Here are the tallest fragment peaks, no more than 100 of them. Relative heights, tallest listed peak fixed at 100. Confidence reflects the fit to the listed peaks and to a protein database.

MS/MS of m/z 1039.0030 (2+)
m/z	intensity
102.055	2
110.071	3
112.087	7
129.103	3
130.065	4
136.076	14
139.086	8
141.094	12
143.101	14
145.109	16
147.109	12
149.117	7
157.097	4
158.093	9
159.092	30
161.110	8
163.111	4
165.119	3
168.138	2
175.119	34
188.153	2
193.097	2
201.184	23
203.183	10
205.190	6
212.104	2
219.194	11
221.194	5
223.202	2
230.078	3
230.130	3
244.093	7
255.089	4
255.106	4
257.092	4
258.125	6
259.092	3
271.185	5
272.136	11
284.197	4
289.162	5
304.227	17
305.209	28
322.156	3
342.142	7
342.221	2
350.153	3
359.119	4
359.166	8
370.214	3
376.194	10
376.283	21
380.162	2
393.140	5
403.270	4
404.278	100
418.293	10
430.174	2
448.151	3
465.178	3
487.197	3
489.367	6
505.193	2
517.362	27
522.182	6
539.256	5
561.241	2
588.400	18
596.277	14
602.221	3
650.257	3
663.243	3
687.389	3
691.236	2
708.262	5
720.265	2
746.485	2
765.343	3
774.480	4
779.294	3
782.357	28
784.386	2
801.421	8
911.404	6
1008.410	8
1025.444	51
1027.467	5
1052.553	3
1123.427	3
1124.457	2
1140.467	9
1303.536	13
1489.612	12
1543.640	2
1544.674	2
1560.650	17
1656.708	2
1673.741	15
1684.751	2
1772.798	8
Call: [+304.2054]-VIAWYDNEWGYSNR (0.99)
Modified residues: an iTRAQ 8-plex tag on the N-terminus
Elemental formula: C89[13C]7H133N24[15N]O27
Theoretical neutral mass: 2076.0008 Da
Explained intensity: 61%
Cleavages seen: 13 of 13
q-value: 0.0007
Neutral mass: 2075.991 Da
Residues whose order the peaks leave open: none
Fragment ions:
ion	m/z
y1 +R	175.119
y2 +N	289.162
y3 +S	376.194
y4 +Y	539.256
y5 +G	596.277
y6 +W	782.357
y7 +E	911.404
y8 +N	1025.444
y9 +D	1140.467
y10 +Y	1303.536
y11 +W	1489.612
y12 +A	1560.650
y13 +I	1673.741
b1 +[+304.2054]-V	404.278
b2 +I	517.362
b3 +A	588.400
b4 +W	774.480
y1-NH3	158.093
y2-NH3	272.136
y3-NH3	359.166
y8-NH3	1008.410
y13-NH3	1656.708
a1	376.283
a2	489.367
a4	746.485
internal-DN	230.078
internal-AW-CO	230.130
internal-NE	244.093
internal-AW	258.125
internal-DNE	359.119
internal-YDN	393.140
internal-NEW	430.174
internal-WYD	465.178
internal-NEWG	487.197
internal-YDNE	522.182
imm E	102.055
imm R-NH3	112.087
imm Y	136.076
imm W	159.092

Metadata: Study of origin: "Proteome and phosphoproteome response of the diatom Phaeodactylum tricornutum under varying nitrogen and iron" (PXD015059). The biological source of the sample is Phaeodactylum tricornutum. Conditions of this sample: material: cells. The enzyme used for digestion was trypsin. Which instrument? LTQ Orbitrap Velos.